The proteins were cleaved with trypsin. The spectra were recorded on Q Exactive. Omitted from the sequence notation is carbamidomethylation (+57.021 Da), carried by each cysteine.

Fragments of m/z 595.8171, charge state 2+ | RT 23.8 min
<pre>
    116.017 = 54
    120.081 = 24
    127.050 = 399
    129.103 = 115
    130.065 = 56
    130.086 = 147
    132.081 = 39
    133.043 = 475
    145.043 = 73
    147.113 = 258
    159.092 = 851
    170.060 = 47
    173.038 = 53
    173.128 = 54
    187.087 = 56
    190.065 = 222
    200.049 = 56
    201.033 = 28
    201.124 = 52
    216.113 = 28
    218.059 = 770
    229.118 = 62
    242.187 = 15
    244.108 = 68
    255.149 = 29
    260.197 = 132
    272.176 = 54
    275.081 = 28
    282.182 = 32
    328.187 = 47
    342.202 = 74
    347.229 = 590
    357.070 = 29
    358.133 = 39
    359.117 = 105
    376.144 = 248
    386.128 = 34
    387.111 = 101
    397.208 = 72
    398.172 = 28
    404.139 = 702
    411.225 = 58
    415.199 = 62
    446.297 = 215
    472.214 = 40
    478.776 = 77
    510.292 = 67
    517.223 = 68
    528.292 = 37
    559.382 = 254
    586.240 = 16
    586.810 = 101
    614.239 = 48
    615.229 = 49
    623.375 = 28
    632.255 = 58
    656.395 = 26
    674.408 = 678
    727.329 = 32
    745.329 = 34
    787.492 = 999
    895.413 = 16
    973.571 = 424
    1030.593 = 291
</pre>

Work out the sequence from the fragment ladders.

The neutral mass is 1189.620 Da for the 2+ precursor at m/z 595.8171.

y series, read from the C-terminus, starting from water plus a proton (19.018):
y1 147.113: +128.095 = K
y2 260.197: +113.084 = L/I
y3 347.229: +87.032 = S
y4 446.297: +99.068 = V
y5 559.382: +113.085 = L/I
y6 674.408: +115.026 = D
y7 787.492: +113.084 = L/I
y8 973.571: +186.079 = W
y9 1030.593: +57.022 = G
MH+ minus the last y ion: 160.03 = C(+57.02)

The b-ion series, read from the N-terminus, with a start of 1.007 (one proton):
b2 218.059: +217.052 = a gap consistent with C(+57.02) + G
b3 404.139: +186.080 = W
b4 517.223: +113.084 = L/I
b5 632.255: +115.032 = D
b6 745.329: +113.074 = L/I

Record: peptide CGWLDLVSLK, matched; mass 1189.617 Da, calculated. The masses do not tell L from I, so that choice is not read from the ladders.

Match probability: 99%
Matched peaks: y(1)-H2O at 129.10 | y(1)-NH3 at 130.09 | a(1) at 133.04 | y(1) at 147.11 | immonium W at 159.09 | int(SL-CO) at 173.13 | a(2) at 190.07 | b(2)-H2O at 200.05 | int(SL) at 201.12 | int(GW-CO) at 216.11 | b(2) at 218.06 | int(LD) at 229.12 | y(2)-H2O at 242.19 | int(GW) at 244.11 | y(2) at 260.20 | int(DLV) at 328.19 | int(LDL) at 342.20 | y(3) at 347.23 | a(3) at 376.14 | b(3)-H2O at 386.13 | b(3) at 404.14 | int(WLD) at 415.20 | y(4) at 446.30 | y(8)-NH3 2+ at 478.78 | b(4) at 517.22 | y(5) at 559.38 | p-H2O 2+ at 586.81 | b(5)-H2O at 614.24 | b(5) at 632.26 | y(6)-H2O at 656.40 | y(6) at 674.41 | b(6)-H2O at 727.33 | b(6) at 745.33 | y(7) at 787.49 | y(8) at 973.57 | y(9) at 1030.59